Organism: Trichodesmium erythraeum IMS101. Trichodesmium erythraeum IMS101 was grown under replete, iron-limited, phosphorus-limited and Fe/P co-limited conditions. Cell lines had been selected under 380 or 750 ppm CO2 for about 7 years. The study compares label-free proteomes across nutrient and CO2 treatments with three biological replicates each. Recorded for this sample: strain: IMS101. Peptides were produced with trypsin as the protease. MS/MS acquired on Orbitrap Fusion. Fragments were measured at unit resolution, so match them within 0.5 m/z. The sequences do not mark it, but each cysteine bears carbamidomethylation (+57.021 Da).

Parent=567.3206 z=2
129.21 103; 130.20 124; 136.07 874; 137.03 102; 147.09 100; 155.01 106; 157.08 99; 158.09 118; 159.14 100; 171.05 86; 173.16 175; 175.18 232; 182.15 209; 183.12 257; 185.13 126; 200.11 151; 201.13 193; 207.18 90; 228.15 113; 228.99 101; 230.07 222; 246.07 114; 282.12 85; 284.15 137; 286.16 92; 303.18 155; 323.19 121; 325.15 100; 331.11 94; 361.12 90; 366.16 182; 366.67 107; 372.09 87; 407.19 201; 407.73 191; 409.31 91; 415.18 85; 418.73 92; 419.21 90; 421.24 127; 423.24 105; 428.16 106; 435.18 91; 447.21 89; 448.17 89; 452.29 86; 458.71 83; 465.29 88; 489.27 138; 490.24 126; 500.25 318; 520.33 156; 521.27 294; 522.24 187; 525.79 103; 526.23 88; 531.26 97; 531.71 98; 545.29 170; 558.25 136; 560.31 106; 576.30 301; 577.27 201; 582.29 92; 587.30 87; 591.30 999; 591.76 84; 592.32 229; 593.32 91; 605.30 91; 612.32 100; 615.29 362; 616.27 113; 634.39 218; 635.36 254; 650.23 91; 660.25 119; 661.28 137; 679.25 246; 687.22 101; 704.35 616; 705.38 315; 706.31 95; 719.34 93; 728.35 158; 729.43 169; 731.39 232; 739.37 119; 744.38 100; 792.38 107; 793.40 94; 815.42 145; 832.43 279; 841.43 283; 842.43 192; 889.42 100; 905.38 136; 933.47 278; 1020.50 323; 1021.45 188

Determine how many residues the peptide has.
A total of 10 residues.

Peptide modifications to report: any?
The answer is no.

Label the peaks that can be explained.
ion	m/z
y1+ +R	175.18
y3+ +TM	407.19
y4+ +L	520.33
y5+ +A	591.30
y6+ +I	704.35
y7+ +Q	832.43
y8+ +T	933.47
y9+ +S	1020.50
b2+ +IS	201.13
y1-H2O+	157.08
y1-NH3+	158.09
y7-NH3+	815.42
b2-H2O+	183.12
b3-H2O+	284.15
b5-NH3+	526.23
a2+	173.16
precursor-H2O++	558.25
y6+ isotope	705.38
y9+ isotope	1021.45

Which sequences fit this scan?
ISTQIALTMR 0.99